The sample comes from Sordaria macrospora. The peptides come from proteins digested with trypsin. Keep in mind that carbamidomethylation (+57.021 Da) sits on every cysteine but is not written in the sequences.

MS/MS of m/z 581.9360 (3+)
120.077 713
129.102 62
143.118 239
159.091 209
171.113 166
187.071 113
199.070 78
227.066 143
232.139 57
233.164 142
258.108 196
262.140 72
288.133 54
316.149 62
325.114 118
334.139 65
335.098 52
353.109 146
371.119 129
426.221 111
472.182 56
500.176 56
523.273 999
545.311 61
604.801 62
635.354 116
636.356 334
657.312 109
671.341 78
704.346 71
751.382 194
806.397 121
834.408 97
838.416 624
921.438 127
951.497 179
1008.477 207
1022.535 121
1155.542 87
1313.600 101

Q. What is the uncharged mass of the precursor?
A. Taking the proton mass 1.00728 off the m/z and then multiplying by 3 gives 1742.786 Da.

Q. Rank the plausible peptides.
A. EDGSFGEALSDLPGHGR
Confidence: very high

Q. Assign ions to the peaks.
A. 232.139 is y2 | 426.221 is y4 | 523.273 is y5 | 262.140 is y5²⁺ | 636.356 is y6 | 751.382 is y7 | 838.416 is y8 | 951.497 is y9 | 1022.535 is y10 | 604.801 is y12²⁺ | 227.066 is b2-H2O | 371.119 is b4-H2O | 187.071 is int. GE | 258.108 is int. GEA | 316.149 is int. LSD | 334.139 is int. FGE
Likely also present: VAFLGTFSSYSHQATK (3+), giving 171.113 is b2 | 671.341 is y6 | 834.408 is y7 | 921.438 is y8 | 1008.477 is y9 | 1155.542 is y10